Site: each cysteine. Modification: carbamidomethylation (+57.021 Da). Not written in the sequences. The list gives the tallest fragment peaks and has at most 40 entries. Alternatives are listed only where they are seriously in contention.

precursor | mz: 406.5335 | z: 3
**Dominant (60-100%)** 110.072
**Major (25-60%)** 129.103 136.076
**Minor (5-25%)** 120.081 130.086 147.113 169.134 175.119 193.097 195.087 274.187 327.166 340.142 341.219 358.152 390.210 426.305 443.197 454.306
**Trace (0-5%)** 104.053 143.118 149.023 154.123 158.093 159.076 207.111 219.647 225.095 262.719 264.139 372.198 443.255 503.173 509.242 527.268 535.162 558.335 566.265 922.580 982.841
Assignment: GYHGYLHSAGR
Estimated confidence: fairly confident, 90%
Competing matches: -
Formula: C54H76N18O15; Precursor error: +4.0 ppm; Explained intensity: 57%; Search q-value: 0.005; Source protein: NAD(P)H-dependent oxidoreductase (FUT82_05885, A0A0B7GUS3); Residues the ladder does not order: G1-H3, G4-L6, S8-G10
Ions assigned:
- 110.072: H immonium
- 136.076: Y immonium
- 390.210: y4
- 193.097: a2
- 175.119: y1
- 358.152: b3
- 195.087: int(HG)
- 340.142: b3-H2O
- 264.139: y5 2+
- 159.076: int(SA)
- 158.093: y1-NH3
- 527.268: y5
- 372.198: y4-H2O

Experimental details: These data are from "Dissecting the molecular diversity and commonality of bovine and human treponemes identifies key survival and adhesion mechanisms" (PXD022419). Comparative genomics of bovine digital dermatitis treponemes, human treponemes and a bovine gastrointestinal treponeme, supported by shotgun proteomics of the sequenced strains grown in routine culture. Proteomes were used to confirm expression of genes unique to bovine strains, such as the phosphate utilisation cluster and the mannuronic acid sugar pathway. Recorded for this sample: material: cell pellet. The protease here was trypsin. Instrument for these spectra: Q Exactive.